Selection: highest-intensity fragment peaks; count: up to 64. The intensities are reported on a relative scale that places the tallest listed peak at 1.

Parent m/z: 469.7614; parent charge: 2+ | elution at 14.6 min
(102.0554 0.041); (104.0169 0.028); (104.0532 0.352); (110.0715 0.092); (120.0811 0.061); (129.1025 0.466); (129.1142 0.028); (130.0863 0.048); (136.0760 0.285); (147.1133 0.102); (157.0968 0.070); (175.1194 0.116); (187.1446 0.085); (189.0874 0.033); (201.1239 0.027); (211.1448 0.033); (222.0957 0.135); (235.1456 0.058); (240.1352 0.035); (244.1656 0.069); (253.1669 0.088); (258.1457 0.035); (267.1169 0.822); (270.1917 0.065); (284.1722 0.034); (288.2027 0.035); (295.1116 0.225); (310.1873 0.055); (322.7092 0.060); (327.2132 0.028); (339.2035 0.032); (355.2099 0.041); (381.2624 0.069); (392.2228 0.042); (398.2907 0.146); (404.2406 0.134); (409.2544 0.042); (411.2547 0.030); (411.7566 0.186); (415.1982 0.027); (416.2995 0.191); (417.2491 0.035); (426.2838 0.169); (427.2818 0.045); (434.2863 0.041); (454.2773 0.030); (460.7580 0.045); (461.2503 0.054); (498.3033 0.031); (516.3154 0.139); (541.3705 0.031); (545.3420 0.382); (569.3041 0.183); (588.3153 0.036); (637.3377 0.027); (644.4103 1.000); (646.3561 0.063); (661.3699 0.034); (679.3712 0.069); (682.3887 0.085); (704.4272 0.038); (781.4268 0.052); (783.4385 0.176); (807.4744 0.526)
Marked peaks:
  147.11 y1 +K
  416.30 y3 +LR
  545.34 y4 +E
  644.41 y5 +V
  322.71 y5 2+
  807.47 y6 +Y
  404.24 y6 2+
  295.11 b2 +MY
  129.10 y1-H2O
  130.09 y1-NH3
  398.29 y3-H2O
  267.12 a2
  460.76 prec-H2O 2+
  461.25 prec-NH3 2+
  270.19 int. LR
  498.30 int. VELR
  102.06 imm E
  104.05 imm M
  129.11 imm R
  136.08 imm Y
Ranked matches:
1. MYVELRK (99%)
Modified residues: none
Chemical formula: C42H71N11O11S
Calculated mass: 937.5055 Da
Mass error: +2.9 ppm
Explained intensity: 64%
Backbone bonds with an ion: 5 of 6
Neutral mass: 937.508 Da
Order not fixed by the main ion series: L5-R6
Probably co-isolated: GVTIDVAHK (2+, m/z 470.27): b2 157.10, b3 258.15, y2 284.17, y3 355.21, y4 454.28, y5 569.30, y6 682.39, y7 783.44

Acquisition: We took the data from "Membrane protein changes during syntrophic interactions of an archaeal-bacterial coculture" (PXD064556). Species listed for the study: Nitratidesulfovibrio vulgaris str. Hildenborough and Methanococcus maripaludis S2. The study examines how membrane proteins change when the methanogenic archaeon Methanococcus maripaludis grows in syntrophic coculture with the bacterium Desulfovibrio vulgaris. Monocultures of each partner and cocultures were grown anaerobically in CCMA medium to stationary phase, in 5 biological replicates each, and analysed by label-free proteomics. Sample details: treatment: monoculture; material: whole cells; medium: CCMA medium, anaerobic, 37 °C; time: stationary phase. Enzyme: trypsin. Acquisition: HCD on Orbitrap Exploris 480.